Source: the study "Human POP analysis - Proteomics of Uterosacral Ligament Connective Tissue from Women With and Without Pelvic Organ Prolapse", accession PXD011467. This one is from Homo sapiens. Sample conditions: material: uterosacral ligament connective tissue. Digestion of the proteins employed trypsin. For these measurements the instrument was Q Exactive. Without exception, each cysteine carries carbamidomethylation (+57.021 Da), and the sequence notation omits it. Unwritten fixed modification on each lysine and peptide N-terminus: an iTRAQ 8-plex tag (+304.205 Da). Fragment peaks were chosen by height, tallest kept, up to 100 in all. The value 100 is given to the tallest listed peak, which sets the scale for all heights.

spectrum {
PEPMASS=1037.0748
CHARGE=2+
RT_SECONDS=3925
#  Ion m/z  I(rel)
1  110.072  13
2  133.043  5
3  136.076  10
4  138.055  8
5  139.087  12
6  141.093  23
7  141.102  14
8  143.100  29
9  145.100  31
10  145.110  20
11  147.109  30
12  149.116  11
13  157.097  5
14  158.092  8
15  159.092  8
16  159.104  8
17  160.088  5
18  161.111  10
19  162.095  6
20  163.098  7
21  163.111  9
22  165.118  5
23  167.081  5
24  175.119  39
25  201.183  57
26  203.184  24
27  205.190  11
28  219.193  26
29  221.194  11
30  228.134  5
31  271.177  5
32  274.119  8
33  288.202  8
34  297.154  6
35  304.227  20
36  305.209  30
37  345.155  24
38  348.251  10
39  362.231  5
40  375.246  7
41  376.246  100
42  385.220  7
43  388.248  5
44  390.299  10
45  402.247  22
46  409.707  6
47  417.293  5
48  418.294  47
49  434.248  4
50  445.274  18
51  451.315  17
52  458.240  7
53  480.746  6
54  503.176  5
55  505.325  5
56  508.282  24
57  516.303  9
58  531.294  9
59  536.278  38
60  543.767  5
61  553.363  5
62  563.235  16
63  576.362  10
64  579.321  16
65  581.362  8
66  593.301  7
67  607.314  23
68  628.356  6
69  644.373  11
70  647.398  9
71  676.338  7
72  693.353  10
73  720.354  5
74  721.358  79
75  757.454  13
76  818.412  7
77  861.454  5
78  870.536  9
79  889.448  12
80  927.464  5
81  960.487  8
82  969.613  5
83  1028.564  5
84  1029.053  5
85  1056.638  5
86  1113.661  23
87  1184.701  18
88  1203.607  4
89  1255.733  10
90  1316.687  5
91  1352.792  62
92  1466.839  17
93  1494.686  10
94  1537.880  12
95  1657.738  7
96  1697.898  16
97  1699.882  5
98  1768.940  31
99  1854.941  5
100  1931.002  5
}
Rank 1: ACANPAAGSVILLENLR, very strong
Calculated monoisotopic mass: 2072.1355 Da
Precursor mass error: -0.2 ppm
Intensity explained: 47%
Backbone bonds with an ion: 16 of 16
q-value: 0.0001
Protein's organism: Homo sapiens
Neutral mass: 2072.135 Da
Residues the ladder does not order: none
Peak identities: 175.119 -> y1 | 288.202 -> y2 | 402.247 -> y3 | 531.294 -> y4 | 644.373 -> y5 | 757.454 -> y6 | 870.536 -> y7 | 969.613 -> y8 | 1056.638 -> y9 | 1113.661 -> y10 | 1184.701 -> y11 | 1255.733 -> y12 | 1352.792 -> y13 | 1466.839 -> y14 | 1537.880 -> y15 | 1697.898 -> y16 | 376.246 -> b1 | 536.278 -> b2 | 607.314 -> b3 | 721.358 -> b4 | 818.412 -> b5 | 889.448 -> b6 | 960.487 -> b7 | 1203.607 -> b10 | 1316.687 -> b11 | 158.092 -> y1-NH3 | 271.177 -> y2-NH3 | 385.220 -> y3-NH3 | 1768.940 -> b15-NH3 | 348.251 -> a1 | 508.282 -> a2 | 579.321 -> a3 | 861.454 -> a6 | 1028.564 -> prec-NH3++ | 228.134 -> int NL | 297.154 -> int PAAG | 133.043 -> Imm-C(cam)